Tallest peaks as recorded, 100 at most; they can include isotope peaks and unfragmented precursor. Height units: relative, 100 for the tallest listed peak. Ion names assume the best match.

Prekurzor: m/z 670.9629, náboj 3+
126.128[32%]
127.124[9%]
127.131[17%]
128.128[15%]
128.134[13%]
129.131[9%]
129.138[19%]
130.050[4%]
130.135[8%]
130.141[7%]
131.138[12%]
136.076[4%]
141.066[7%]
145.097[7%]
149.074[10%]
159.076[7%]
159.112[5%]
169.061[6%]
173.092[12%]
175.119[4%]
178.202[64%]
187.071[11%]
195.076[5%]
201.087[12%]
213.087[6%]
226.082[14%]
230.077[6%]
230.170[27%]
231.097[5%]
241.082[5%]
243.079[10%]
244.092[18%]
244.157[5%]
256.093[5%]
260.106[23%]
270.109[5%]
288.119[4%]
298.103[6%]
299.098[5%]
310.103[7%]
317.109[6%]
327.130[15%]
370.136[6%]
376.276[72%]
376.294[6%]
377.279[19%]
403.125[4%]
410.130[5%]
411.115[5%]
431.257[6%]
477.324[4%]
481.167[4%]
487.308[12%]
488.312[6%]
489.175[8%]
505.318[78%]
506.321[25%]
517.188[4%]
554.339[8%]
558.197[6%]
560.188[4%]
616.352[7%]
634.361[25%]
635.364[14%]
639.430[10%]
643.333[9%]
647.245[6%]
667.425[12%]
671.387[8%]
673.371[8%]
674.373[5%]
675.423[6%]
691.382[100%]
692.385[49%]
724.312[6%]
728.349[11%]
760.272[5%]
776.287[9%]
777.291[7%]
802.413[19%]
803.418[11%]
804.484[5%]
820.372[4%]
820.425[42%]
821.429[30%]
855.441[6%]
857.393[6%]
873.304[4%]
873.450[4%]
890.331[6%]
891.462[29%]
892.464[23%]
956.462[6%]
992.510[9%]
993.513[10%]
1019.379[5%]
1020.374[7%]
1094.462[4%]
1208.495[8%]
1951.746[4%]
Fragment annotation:
y_1: 376.276
y_2: 505.318
y_3: 634.361
y_4: 691.382
y_5: 820.425
y_6: 891.462
y_7: 992.510
b_2: 260.106
b_4: 489.175
b_6: 647.245
b_7: 776.287
b_8: 890.331
b_9: 1019.379
y_2-H2O: 487.308
y_2-H2O++: 244.157
y_3-H2O: 616.352
y_4-H2O: 673.371
y_5-H2O: 802.413
y_6-H2O: 873.450
b_2-NH3: 243.079
b_5-H2O: 558.197
b_8-NH3: 873.304
internal SA-H2O: 141.066
internal TA-CO: 145.097
internal SA: 159.076
internal EG-H2O: 169.061
internal TA: 173.092
internal EG: 187.071
internal AE: 201.087
internal ET-H2O: 213.087
internal EN-H2O: 226.082
internal ND: 230.077
internal ET: 231.097
internal EN: 244.092
internal SAE-H2O: 270.109
internal SAE: 288.119
internal NDS-H2O: 299.098
internal NDS: 317.109
whole tag: 230.170
reporter: 126.128
reporter: 127.124
reporter: 127.131
reporter: 128.128
reporter: 128.134
reporter: 129.131
reporter: 129.138
reporter: 130.135
reporter: 130.141
reporter: 131.138
y_1 M+1: 377.279
y_2-H2O M+1: 488.312
y_2 M+1: 506.321
y_3 M+1: 635.364
y_4-H2O M+1: 674.373
y_4 M+1: 692.385
b_7 M+1: 777.291
y_5-H2O M+1: 803.418
y_5 M+1: 821.429
y_6 M+1: 892.464
y_7 M+1: 993.513
Proposed peptides:
- MQNDSAENETAEGEEK[TMT6plex], probability 99%
PTMs: a TMT 6/10/11-plex tag on K16; Calculated monoisotopic mass: 2009.8687 Da; Error: -0.9 ppm; Cleavages seen: 12 of 15; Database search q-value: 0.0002; Source protein: Caldesmon 1 (Cald1, E9QA15); Residues: 137-152; Protein's organism: Mus musculus; Neutral mass: 2009.867 Da

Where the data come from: The sample was obtained from Mus musculus. Conditions of this sample: run type: fraction series; material: liver; genotype: Hlcs floxed; time: 24 h fasted; tmt mix: eGFP-injected control and iCre-injected Hlcs liver knockout; fraction: 3. The proteins had been digested by trypsin. Tandem mass spectra were obtained on Orbitrap Fusion Lumos by means of HCD fragmentation.